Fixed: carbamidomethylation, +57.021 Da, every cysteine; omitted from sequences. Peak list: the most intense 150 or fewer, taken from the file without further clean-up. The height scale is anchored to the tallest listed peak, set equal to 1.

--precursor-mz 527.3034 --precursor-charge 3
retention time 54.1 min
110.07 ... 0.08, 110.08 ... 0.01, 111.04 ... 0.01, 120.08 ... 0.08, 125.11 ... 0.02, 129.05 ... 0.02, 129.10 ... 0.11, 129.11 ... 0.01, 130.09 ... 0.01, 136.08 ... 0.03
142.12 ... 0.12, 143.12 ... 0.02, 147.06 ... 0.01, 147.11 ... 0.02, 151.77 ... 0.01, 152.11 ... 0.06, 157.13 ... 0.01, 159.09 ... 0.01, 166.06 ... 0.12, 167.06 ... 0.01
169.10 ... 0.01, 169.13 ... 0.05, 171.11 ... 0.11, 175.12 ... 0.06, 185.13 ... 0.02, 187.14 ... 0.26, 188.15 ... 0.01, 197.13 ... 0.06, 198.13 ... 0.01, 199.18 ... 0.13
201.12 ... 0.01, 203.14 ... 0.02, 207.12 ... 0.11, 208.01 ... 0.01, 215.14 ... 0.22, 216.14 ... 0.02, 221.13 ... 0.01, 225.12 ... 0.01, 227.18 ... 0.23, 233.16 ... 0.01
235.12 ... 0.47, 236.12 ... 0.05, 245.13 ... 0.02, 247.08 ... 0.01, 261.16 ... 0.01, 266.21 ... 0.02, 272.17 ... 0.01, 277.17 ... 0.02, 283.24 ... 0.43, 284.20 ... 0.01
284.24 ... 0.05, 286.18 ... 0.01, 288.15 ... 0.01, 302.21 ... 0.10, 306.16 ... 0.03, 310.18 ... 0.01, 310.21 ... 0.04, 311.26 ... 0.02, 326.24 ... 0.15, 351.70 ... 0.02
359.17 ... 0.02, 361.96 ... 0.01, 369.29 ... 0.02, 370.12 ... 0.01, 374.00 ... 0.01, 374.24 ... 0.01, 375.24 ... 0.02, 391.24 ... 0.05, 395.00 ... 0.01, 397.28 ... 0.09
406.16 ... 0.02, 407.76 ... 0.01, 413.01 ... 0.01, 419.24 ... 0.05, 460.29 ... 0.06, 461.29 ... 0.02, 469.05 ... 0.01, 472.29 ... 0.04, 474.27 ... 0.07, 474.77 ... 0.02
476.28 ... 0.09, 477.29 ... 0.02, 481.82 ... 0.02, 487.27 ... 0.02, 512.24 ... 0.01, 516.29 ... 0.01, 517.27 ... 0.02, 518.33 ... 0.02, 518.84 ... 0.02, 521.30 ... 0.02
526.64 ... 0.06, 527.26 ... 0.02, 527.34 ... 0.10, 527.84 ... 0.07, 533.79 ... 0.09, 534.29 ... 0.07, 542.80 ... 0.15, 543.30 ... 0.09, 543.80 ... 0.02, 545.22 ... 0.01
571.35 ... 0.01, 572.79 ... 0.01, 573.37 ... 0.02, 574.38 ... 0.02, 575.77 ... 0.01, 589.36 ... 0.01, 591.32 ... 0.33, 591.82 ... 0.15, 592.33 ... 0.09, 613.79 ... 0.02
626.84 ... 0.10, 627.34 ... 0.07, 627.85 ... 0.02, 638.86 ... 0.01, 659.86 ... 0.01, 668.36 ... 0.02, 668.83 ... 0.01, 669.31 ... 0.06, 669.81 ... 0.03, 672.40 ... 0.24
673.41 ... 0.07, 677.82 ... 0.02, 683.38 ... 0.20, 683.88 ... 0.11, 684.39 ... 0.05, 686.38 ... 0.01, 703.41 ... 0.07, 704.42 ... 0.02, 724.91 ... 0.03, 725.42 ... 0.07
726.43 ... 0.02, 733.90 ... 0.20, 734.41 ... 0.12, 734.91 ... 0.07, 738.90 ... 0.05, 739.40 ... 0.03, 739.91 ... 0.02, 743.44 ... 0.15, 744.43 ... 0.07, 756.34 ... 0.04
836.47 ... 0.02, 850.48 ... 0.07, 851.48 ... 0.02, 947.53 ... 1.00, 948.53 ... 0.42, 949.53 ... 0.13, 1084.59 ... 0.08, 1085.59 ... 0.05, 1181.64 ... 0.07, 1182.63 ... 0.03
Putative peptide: LTLAPHPFNITISR (0.99)
Modified residues: none
Theoretical neutral mass: 1578.8882 Da
Matched intensity: 58%
Protein match: Cytochrome P450 2U1 (CYP2U1, Q7Z449)
Location: 530-543
Precursor neutral mass: 1578.888 Da
Residues the ladder does not order: I12-S13
What each peak is:
immonium H	110.07
immonium F	120.08
LA-CO internal	157.13
AP internal	169.10
y_1	175.12
LA internal	185.13
a_2	187.14
a_2+i	188.15
b_2-H2O	197.13
b_2-H2O+i	198.13
IS internal	201.12
PH-CO internal	207.12
b_2	215.14
b_2+i	216.14
PH internal	235.12
PH internal+i	236.12
y_2-NH3	245.13
y_5-H2O(2+)	286.18
APH internal	306.16
b_3-H2O	310.21
PFN internal	359.17
y_3	375.24
LAPH internal	419.24
y_8(2+)	474.27
y_8(2+)+i	474.77
y_4	476.28
y_4+i	477.29
b_9-H2O(2+)	487.27
precursor-H2O(3+)	521.30
y_9-H2O(2+)	533.79
y_9-H2O(2+)+i	534.29
y_9(2+)	542.80
y_9(2+)+i	543.30
y_9(2+)+2i	543.80
y_5-H2O	571.35
y_5	589.36
y_10(2+)	591.32
y_10(2+)+i	591.82
y_10(2+)+2i	592.33
y_11(2+)	626.84
y_11(2+)+i	627.34
y_11(2+)+2i	627.85
y_12(2+)	683.38
y_12(2+)+i	683.88
y_12(2+)+2i	684.39
y_6-NH3	686.38
y_6	703.41
y_13-H2O(2+)	724.91
y_13(2+)	733.90
y_7	850.48
y_7+i	851.48
y_8	947.53
y_8+i	948.53
y_8+2i	949.53
y_9	1084.59
y_9+i	1085.59
y_10	1181.64
y_10+i	1182.63

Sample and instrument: The sample is from Homo sapiens. Precursors were fragmented using HCD.